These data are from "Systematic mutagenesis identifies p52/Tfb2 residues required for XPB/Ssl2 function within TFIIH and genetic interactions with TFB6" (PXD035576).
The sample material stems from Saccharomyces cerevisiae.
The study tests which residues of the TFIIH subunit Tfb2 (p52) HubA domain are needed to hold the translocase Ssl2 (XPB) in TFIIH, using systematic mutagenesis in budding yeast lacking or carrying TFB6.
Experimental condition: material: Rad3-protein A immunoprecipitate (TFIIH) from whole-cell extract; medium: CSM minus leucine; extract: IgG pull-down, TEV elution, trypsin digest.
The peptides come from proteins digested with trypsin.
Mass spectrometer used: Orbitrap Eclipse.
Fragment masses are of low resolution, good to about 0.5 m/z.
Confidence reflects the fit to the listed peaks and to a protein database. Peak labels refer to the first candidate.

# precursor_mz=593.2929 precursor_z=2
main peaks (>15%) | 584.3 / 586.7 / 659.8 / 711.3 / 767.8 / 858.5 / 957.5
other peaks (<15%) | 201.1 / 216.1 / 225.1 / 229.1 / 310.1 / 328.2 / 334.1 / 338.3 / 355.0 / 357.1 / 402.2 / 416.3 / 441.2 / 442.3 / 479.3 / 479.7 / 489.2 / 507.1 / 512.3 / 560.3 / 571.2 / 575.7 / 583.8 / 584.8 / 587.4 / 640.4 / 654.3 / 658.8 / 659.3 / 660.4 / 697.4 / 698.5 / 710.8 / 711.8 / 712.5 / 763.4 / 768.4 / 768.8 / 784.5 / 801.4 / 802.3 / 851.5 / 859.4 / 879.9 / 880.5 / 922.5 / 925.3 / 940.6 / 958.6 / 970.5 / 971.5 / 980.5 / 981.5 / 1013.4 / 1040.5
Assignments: a2 at 201.1, b2 at 229.1, b3 at 328.2, y8²⁺ at 479.3, prec-H2O²⁺ at 584.3, y5 at 654.3, a7 at 768.4, y6-NH3 at 784.5, y6 at 801.4, y7 at 858.5, y7 M+1 at 859.4, y8 at 957.5, y8 M+1 at 958.6
ID: DIVGFTYENK
Chance of being right: 0.99
Elemental formula: C54H80N12O18; Calculated monoisotopic mass: 1184.5714 Da; Intensity explained: 26%; Cleavages seen: 4 of 9; Source protein: Putative ATP-dependent RNA helicase ECM32 (ECM32, P32644); Residues: 940-949; Neutral mass: 1184.571 Da